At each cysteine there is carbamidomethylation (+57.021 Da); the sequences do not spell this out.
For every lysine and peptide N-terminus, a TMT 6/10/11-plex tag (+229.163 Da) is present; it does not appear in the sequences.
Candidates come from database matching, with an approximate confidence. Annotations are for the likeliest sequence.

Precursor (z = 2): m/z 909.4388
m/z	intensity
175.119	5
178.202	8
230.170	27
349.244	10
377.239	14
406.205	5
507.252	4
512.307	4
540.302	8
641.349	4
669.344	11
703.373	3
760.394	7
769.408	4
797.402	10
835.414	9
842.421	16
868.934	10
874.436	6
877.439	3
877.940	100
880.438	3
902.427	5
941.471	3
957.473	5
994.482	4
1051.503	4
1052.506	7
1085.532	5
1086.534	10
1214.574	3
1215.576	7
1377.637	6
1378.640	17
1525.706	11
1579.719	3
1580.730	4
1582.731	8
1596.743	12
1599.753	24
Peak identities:
y1 +R	175.119
y4 +SGS	406.205
y5 +T	507.252
y7 +PV	703.373
y8 +G	760.394
y9 +N	874.436
b1 +F	377.239
b2 +Y	540.302
b3 +E	669.344
b4 +Q	797.402
y10-CH4SO	957.473
y11-CH4SO	1085.532
y12-CH4SO	1214.574
y13-CH4SO	1377.637
b5-CH4SO	880.438
b6-CH4SO	994.482
b7-CH4SO	1051.503
a1	349.244
a2	512.307
a3	641.349
a4	769.408
precursor-CH4SO^2+	877.439
whole tag	230.170
Plausible peptides:
1. FYEQM(ox)NGPVTSGSR: high
PTMs: oxidation on M5; Precursor error: +0.7 ppm; Intensity explained: 38%; Protein: Elongation factor 1-delta (Eef1d, P57776); Location: 25-38; Organism: Mus musculus; Observed mass: 1816.863 Da; Order not shown by the fragments: P8-V9, S11-S13

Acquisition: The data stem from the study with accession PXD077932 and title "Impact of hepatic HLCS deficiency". Derived from Mus musculus. Sample details: run type: fraction series; material: liver; genotype: Hlcs floxed; time: 24 h fasted; tmt mix: eGFP-injected control and iCre-injected Hlcs liver knockout; fraction: 15. Protease: trypsin. Spectra were acquired by HCD fragmentation; the instrument was Orbitrap Fusion Lumos.